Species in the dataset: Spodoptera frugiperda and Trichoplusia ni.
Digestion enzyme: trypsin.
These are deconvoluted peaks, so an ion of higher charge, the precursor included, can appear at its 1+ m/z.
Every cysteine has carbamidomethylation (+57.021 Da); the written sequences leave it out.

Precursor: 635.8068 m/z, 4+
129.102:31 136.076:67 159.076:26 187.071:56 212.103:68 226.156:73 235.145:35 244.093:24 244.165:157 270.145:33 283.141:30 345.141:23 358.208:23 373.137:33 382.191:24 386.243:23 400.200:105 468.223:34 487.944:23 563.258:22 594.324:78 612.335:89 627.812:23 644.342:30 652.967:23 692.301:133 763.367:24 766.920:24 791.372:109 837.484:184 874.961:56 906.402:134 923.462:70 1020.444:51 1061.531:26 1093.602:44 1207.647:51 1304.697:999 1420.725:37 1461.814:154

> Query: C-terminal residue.
Residue: lysine (K).

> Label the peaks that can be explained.
y2+: 244.165
y4+: 386.243
y6+: 612.335
y8+: 837.484
y11+: 1093.602
y12+: 1207.647
y13+: 1304.697
b3+: 400.200
b4+: 563.258
b5+: 692.301
b6+: 791.372
b7+: 906.402
b8+: 1020.444
y1-H2O+: 129.102
y2-H2O+: 226.156
y6-H2O+: 594.324
y13-NH3++: 644.342
b3-H2O+: 382.191
a2+: 235.145
int. PN: 212.103
int. PNA: 283.141
int. PNANA: 468.223
imm. Y: 136.076

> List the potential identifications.
YVHYEVDNTDPNANAPKPEAAPK
Reliability: near certain, 99%

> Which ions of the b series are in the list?
b3, b4, b5, b6, b7 and b8.

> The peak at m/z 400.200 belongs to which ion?
The ion b3+ gives the peak at m/z 400.200; it corresponds to the first 3 residues (YVH), charge 1+.

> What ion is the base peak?
The peak at m/z 1304.697 comes from y13+, that is, the last 13 residues (PNANAPKPEAAPK), charge 1+.